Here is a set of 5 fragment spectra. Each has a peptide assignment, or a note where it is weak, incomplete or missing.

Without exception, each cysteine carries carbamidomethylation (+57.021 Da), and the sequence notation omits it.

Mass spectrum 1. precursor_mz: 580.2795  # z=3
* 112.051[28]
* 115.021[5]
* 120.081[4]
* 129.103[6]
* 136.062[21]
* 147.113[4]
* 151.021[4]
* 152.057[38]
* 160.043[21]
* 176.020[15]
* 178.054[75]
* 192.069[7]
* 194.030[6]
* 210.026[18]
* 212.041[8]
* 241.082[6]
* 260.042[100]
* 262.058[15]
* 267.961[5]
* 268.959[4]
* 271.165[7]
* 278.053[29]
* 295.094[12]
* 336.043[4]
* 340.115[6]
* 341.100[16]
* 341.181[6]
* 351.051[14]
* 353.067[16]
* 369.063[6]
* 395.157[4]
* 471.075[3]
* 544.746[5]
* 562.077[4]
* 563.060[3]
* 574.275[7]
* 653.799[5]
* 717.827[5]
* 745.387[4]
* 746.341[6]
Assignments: {"120.081": "imm F", "129.103": "y1-H2O", "147.113": "y1", "271.165": "b4^2+", "544.746": "b8^2+", "574.275": "p-H2O^3+", "653.799": "b10^2+", "717.827": "b11^2+", "746.341": "b12^2+"}
Best hit: RRLDECEEAFQGTK, 90%

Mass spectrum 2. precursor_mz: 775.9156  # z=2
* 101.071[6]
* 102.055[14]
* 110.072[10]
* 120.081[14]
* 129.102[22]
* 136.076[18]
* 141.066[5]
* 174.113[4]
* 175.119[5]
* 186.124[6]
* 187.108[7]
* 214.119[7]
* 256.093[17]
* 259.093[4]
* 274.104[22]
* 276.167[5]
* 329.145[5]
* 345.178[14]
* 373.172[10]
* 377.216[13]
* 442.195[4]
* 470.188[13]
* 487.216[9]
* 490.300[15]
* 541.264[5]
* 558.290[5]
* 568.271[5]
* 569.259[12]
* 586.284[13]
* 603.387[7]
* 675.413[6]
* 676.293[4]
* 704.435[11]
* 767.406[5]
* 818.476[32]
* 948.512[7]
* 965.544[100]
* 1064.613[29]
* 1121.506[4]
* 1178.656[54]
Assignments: {"120.081": "imm F", "141.066": "b2-H2O", "175.119": "y1", "186.124": "int(VN-CO)", "214.119": "int(VN)", "256.093": "b3-H2O", "274.104": "b3", "276.167": "y2", "329.145": "int(DVN)", "345.178": "a4", "373.172": "b4", "377.216": "y3", "470.188": "b5-NH3", "487.216": "b5", "490.300": "y4", "558.290": "a6", "568.271": "b6-H2O", "569.259": "b6-NH3", "586.284": "b6", "603.387": "y5", "704.435": "y6", "767.406": "p-NH3^2+", "818.476": "y7", "948.512": "y8-NH3", "965.544": "y8", "1064.613": "y9", "1178.656": "y10"}
Best hit: GTDVNVFNTILTTR, 99%

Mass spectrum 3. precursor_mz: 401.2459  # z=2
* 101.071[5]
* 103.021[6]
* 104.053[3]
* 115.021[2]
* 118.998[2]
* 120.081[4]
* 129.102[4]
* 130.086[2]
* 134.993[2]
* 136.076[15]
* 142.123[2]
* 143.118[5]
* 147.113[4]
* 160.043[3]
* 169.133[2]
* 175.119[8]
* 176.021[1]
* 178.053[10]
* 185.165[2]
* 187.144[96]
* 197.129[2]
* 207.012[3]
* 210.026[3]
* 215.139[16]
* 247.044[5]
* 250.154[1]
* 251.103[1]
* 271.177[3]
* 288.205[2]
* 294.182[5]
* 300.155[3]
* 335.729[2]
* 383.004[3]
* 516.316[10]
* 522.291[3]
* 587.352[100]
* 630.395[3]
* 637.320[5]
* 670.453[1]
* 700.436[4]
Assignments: {"175.119": "y1", "187.144": "a2", "197.129": "b2-H2O", "215.139": "b2", "271.177": "y2-NH3", "288.205": "y2", "294.182": "y5^2+", "300.155": "int(IAD)", "516.316": "y4", "587.352": "y5", "700.436": "y6"}
Best hit: TIADIIR, 98%

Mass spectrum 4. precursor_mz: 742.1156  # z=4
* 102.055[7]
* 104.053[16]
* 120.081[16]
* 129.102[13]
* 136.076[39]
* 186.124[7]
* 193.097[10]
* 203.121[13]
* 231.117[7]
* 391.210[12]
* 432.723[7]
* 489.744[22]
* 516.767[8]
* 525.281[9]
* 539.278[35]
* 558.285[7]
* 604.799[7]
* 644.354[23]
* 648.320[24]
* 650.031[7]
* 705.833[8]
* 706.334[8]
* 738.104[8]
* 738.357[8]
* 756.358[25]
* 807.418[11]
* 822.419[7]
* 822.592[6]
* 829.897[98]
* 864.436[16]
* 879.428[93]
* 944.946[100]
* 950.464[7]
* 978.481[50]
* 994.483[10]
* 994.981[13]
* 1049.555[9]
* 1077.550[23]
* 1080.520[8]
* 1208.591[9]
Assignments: {"104.053": "imm M", "120.081": "imm F", "136.076": "imm Y", "203.121": "int(VM-CO)", "231.117": "int(VM)", "391.210": "b3", "432.723": "b8^2+", "489.744": "b9^2+", "539.278": "b10^2+", "604.799": "b11^2+", "644.354": "b6", "648.320": "y10^2+", "705.833": "y11^2+", "706.334": "y11^2+ iso1", "756.358": "y12^2+", "807.418": "b7", "829.897": "y13^2+", "864.436": "b8", "879.428": "y14^2+", "944.946": "y15^2+", "978.481": "b9", "994.483": "y16^2+", "994.981": "y16^2+ iso1", "1049.555": "a10", "1077.550": "b10", "1208.591": "b11"}
Best hit: AYRPGVYGNVMVFTDWIYRQMRADG, 90%

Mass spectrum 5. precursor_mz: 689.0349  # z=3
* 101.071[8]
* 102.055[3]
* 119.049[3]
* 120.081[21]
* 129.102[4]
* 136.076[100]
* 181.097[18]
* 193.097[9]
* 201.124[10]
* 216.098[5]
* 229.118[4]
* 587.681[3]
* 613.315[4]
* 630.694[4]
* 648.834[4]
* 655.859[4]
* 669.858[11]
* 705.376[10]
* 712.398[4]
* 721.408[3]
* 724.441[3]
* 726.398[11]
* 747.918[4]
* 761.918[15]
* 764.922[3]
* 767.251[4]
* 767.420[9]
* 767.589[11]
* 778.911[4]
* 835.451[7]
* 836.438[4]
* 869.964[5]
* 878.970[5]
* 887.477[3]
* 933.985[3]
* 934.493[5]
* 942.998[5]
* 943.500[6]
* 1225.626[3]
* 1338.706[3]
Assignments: nothing assigned
Best hit: no reliable match

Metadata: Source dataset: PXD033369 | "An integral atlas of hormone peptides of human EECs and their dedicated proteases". The specimen is from Homo sapiens. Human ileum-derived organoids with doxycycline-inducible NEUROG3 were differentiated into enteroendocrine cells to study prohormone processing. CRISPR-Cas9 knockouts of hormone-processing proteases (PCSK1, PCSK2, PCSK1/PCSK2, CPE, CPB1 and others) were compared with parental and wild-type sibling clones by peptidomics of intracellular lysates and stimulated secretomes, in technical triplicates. Lysates: urea lysis, methanol/chloroform peptide extraction; supernatants acidified. Reduction/alkylation, Oasis HLB SPE. Nano-LC C18 (Poroshell 50 cm), 95 min gradient, Orbitrap Exploris 480 DDA, stepped HCD. The enzyme used for digestion was trypsin. Which instrument? Orbitrap Exploris 480.